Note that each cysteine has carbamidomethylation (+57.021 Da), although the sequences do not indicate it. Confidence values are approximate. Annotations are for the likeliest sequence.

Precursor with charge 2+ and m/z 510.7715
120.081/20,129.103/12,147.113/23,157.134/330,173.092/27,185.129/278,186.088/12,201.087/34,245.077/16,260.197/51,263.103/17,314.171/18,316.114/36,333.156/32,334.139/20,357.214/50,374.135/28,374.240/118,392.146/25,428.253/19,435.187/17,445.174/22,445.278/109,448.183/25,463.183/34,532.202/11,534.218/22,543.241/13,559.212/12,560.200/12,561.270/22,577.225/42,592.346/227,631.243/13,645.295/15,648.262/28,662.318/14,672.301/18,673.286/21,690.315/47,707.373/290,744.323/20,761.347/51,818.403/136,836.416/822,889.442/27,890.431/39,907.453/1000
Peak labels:
120.081: F immonium
129.103: y1-H2O+
147.113: y1+
157.134: a2+
173.092: int AE-CO
185.129: b2+
186.088: int AN
201.087: int AE
245.077: int ED
260.197: y2+
263.103: int DF
314.171: b3+
316.114: int AED
333.156: int FAN
334.139: int DFA
357.214: y3-NH3+
374.135: int EDF-H2O
374.240: y3+
392.146: int EDF
428.253: y4-NH3+
445.278: y4+
448.183: int DFAN
463.183: int AEDF
592.346: y5+
707.373: y6+
744.323: b7-NH3+
761.347: b7+
818.403: y7-H2O+
836.416: y7+
889.442: y8-H2O+
890.431: y8-NH3+
907.453: y8+
Possible identities: {"IAEDFANLK": "very strong, 99%"}
Mods: none
Share of listed intensity explained: 92%
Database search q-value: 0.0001
Protein match: Alanine--tRNA ligase (LOC113501557, A0A7E5WDQ2)
Protein positions: 956-964
Taxon: Trichoplusia ni

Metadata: The study covers Spodoptera frugiperda and Trichoplusia ni. Experimental condition: strain: High Five; material: cells; extract: tryptic peptides, high pH reversed-phase prefractionated; method: MaxQuant Andromeda peak list, HCD FTMS. The proteins had been digested by trypsin. Charge deconvolution was applied to those fragments whose charge was readable.